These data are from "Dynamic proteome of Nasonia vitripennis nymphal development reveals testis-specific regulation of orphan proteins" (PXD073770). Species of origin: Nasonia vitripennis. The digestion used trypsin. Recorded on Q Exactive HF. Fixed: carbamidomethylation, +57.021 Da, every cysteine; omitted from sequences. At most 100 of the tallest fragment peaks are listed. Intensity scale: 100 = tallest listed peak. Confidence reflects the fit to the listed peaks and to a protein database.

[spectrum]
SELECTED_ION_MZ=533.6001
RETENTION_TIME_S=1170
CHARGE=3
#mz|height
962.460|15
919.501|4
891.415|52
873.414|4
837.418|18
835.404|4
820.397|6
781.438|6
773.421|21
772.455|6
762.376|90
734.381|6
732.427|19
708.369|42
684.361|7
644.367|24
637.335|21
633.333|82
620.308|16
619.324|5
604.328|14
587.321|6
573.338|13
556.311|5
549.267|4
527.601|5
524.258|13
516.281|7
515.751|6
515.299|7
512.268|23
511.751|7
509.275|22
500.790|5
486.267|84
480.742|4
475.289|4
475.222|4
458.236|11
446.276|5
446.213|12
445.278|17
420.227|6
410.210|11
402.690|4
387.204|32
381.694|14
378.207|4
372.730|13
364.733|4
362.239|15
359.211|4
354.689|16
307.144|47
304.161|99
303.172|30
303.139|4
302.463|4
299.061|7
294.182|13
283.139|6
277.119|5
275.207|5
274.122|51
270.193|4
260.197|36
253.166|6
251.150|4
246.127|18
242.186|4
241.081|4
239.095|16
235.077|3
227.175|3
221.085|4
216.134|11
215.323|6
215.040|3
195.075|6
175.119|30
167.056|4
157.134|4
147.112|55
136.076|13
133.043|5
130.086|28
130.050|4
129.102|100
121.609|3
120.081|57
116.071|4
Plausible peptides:
1. LRTDFEEAQM(ox)SKK (prob. 0.99)
Mods: oxidation on M10 | Monoisotopic mass: 1597.7770 Da | Precursor mass error: +0.9 ppm | Cleavages seen: 10 of 12 | Taxon: Nasonia vitripennis | Stretches of unproven order: L1-R2, T3-D4
Fragment matches: 129.102 [y1-H2O]; 762.376 [b6]; 486.267 [b4]; 633.333 [b5]; 120.081 [imm(F)]; 147.112 [y1]; 891.415 [b7]; 708.369 [y6]; 130.086 [y1-NH3]; 644.367 [y6-CH4SO]; 512.268 [prec-CH4SO^3]; 509.275 [y4]; 637.335 [y5]; 837.418 [y7]; 445.278 [y4-CH4SO]; 620.308 [y5-NH3]; 354.689 [y6^2]; 962.460 [b8]; 362.239 [y3]; 381.694 [b6^2]; 573.338 [y5-CH4SO]; 446.213 [b7^2]; 410.210 [y7-H2O^2]; 216.134 [int SK]; 253.166 [b2-NH3]; 734.381 [a6]; 619.324 [y5-H2O]; 275.207 [y2]; 277.119 [int FE]; 527.601 [prec-H2O^3]; 873.414 [b7-H2O]; 475.222 [y8-NH3^2]; 270.193 [b2]